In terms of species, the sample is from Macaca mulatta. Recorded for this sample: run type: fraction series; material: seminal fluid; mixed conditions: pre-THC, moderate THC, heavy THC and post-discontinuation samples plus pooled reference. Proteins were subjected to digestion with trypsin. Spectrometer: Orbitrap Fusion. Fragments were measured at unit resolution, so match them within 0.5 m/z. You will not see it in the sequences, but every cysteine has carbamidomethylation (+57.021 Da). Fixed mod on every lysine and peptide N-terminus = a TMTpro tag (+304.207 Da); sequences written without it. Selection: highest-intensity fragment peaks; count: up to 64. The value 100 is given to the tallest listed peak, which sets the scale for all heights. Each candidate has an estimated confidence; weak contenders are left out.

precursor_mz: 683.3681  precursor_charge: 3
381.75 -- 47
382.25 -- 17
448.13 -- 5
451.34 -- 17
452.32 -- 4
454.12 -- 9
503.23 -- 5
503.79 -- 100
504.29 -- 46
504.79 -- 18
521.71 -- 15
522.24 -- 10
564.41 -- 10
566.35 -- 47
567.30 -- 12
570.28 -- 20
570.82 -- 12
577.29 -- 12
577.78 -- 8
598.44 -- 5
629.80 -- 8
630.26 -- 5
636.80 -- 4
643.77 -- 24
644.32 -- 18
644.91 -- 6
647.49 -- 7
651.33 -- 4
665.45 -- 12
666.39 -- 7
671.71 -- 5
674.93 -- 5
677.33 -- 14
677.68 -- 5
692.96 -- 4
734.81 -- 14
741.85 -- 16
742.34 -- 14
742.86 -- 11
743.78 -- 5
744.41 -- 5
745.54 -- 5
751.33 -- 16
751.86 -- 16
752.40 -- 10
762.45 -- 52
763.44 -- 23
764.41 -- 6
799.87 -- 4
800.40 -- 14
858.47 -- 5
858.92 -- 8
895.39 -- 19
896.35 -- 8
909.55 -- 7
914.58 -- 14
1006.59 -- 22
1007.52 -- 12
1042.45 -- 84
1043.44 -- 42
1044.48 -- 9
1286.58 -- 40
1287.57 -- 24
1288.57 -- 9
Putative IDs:
1) QM[Oxidation]ADEFPFPVDK | probable
Theoretical neutral mass: 2047.0582 Da
Share of listed intensity explained: 66%
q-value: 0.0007
Observed mass: 2047.082 Da
Residues the ladder does not order: Q1-M2, D4-E5
Peak labels:
y4^2+: 381.75
y1: 451.34
y1 isotope: 452.32
y6^2+: 503.79
b6^2+: 521.71
y2: 566.35
y2 isotope: 567.30
b7^2+: 570.28
y7^2+: 577.29
b8^2+: 643.77
b3: 651.33
y3: 665.45
y3 isotope: 666.39
p-H2O^3+: 677.33
y10^2+: 734.81
b10^2+: 741.85
y4-H2O: 744.41
y4: 762.45
y4 isotope: 763.44
b5: 895.39
b5 isotope: 896.35
y5: 909.55
y6: 1006.59
y6 isotope: 1007.52
b6: 1042.45
b6 isotope: 1043.44
b8: 1286.58
b8 isotope: 1287.57